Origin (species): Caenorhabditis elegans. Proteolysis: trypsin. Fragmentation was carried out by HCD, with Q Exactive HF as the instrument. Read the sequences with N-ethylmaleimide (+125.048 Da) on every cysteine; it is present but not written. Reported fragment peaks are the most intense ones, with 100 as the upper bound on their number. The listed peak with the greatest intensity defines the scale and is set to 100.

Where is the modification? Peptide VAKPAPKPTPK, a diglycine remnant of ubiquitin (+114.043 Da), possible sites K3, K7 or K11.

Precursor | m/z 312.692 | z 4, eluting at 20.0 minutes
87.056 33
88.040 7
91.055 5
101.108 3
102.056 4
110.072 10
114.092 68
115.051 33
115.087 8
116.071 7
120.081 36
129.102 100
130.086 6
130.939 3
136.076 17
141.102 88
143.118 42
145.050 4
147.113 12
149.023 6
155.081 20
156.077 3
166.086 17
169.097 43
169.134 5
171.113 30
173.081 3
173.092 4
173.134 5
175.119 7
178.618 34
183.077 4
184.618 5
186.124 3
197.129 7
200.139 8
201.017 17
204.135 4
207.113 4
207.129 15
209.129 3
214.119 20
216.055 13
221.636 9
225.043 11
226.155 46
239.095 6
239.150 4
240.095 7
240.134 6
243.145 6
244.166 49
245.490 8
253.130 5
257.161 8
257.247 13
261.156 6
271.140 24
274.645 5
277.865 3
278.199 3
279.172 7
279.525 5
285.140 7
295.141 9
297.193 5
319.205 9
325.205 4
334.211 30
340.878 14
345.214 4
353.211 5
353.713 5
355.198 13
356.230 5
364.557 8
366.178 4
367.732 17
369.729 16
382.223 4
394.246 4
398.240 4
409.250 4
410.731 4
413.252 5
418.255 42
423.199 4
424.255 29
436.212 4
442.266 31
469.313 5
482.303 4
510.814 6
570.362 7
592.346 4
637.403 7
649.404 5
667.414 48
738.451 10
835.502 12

The site is K3, that is, VAK[GG]PAPKPTPK. ion(s): y6^2 at 334.211, y8^2 at 418.255 and y6 at 667.414 | fits: K3 | does not fit: K7. What is seen for y2 at 244.166, y8^2 at 418.255 and y6 at 667.414 fits K3 and does not fit K11.

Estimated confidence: confident, 99%
Fragment assignments:
101.108 → imm. K
129.102 → y1-H2O
130.086 → y1-NH3
143.118 → a2
147.113 → y1
171.113 → b2
207.129 → b3^2
221.636 → y4^2
226.155 → y2-H2O
244.166 → y2
279.172 → y8^3
297.193 → internal APK
325.205 → y6-H2O^2
334.211 → y6^2
345.214 → y3
369.729 → y7^2
394.246 → internal PAPK
409.250 → y8-H2O^2
413.252 → b3
418.255 → y8^2
424.255 → y4-H2O
442.266 → y4
570.362 → y5
592.346 → internal PAPKPT
649.404 → y6-H2O
667.414 → y6
738.451 → y7
835.502 → y8